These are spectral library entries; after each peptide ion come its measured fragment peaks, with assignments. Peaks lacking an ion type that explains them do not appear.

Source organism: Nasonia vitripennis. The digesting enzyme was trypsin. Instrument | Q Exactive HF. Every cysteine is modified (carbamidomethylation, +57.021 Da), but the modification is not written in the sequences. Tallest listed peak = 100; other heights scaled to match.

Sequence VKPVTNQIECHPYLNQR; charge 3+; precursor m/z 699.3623
- 169.133|31 <internal PV-CO>
- 175.119|4 <y1>
- 197.128|17 <internal PV>
- 211.143|3 <b2-NH3>
- 228.170|20 <b2>
- 298.176|5 <internal PVT>
- 303.178|2 <y2>
- 344.155|4 <internal TNQ>
- 395.713|9 <y6++>
- 412.217|4 <internal PVTN>
- 417.220|9 <y3>
- 457.238|2 <internal TNQI>
- 464.240|1 <y7++>
- 530.303|8 <y4>
- 540.279|8 <internal PVTNQ>
- 544.260|5 <y8++>
- 608.775|2 <y9++>
- 623.639|30 <y15+++>
- 653.363|5 <internal PVTNQI>
- 665.321|6 <y10++>
- 666.333|7 <y16+++>
- 693.363|7 <y5>
- 720.345|2 <y11-H2O++>
- 720.833|3 <y11-NH3++>
- 721.336|4 <y11-NH3++ isotope>
- 729.356|5 <y11++>
- 786.370|14 <y12++>
- 790.418|75 <y6>
- 828.382|5 <y13-NH3++>
- 836.895|52 <y13++>
- 886.424|13 <y14++>
- 925.947|3 <y15-H2O++>
- 926.443|12 <y15-NH3++>
- 927.468|19 <y7>
- 934.956|100 <y15++>
- 1087.511|15 <y8>
- 1216.549|23 <y9>
- 1329.632|10 <y10>
- 1457.692|2 <y11>
- 1571.720|3 <y12>
ID confidence: confident, 99%

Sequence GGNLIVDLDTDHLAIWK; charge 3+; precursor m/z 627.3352
- 130.086|14 <y1-NH3>
- 147.113|29 <y1>
- 159.092|27 <imm W>
- 172.071|7 <internal GN>
- 185.165|37 <internal IV-CO>
- 187.108|7 <internal VD-CO>
- 199.180|18 <internal LI-CO>
- 200.139|15 <internal NL-CO>
- 201.123|27 <internal DL-CO>
- 213.160|15 <internal IV>
- 215.104|15 <internal VD>
- 227.175|12 <internal LI>
- 228.135|7 <internal NL>
- 229.093|100 <b3>
- 229.118|9 <internal DL>
- 314.182|46 <a4>
- 316.165|7 <y2-NH3>
- 328.187|18 <internal IVD>
- 333.192|44 <y2>
- 342.176|46 <b4>
- 438.235|9 <b5-NH3>
- 446.276|11 <y3>
- 455.263|7 <b5>
- 517.313|17 <y4>
- 549.780|12 <y9++>
- 606.326|27 <y10++>
- 630.396|11 <y5>
- 651.340|7 <b7-H2O>
- 663.838|40 <y11++>
- 704.369|7 <y12-H2O++>
- 713.373|53 <y12++>
- 767.454|11 <y6>
- 769.915|21 <y13++>
- 879.458|8 <b9-H2O>
- 882.472|11 <y7>
- 983.537|16 <y8>
- 1098.559|31 <y9>
- 1211.655|13 <y10>
- 1326.666|29 <y11>
ID confidence: confident, 99%

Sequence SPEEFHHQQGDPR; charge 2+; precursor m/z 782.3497
- 175.119|7 <y1>
- 255.144|2 <y2-NH3>
- 272.171|100 <y2>
- 699.308|2 <a6>
- 700.331|3 <y6>
- 709.294|2 <b6-H2O>
- 727.308|3 <b6>
- 837.393|6 <y7>
- 864.367|3 <b7>
- 974.456|3 <y8>
- 992.419|2 <b8>
- 1120.474|2 <b9>
- 1274.523|4 <b11-H2O>
- 1292.530|37 <b11>
ID confidence: confident, 99%

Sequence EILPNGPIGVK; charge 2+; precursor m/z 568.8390
- 84.045|4 <imm E-H2O>
- 84.081|11 <imm K-NH3>
- 86.097|81 <imm L/I>
- 87.056|5 <imm N>
- 102.056|5 <a1>
- 129.102|20 <y1-H2O>
- 130.086|8 <y1-NH3>
- 143.117|7 <internal IG-CO>
- 147.112|17 <y1>
- 171.112|4 <internal IG>
- 212.102|7 <internal PN>
- 215.138|81 <a2>
- 225.123|11 <b2-H2O>
- 243.133|58 <b2>
- 246.182|2 <y2>
- 303.202|8 <y3>
- 382.719|9 <y8-NH3++>
- 391.231|44 <y8++>
- 447.773|9 <y9++>
- 479.258|4 <internal PNGPI>
- 513.337|5 <y5>
- 684.404|15 <y7>
- 764.431|9 <y8-NH3>
- 781.455|100 <y8>
- 894.541|14 <y9>
ID confidence: confident, 99%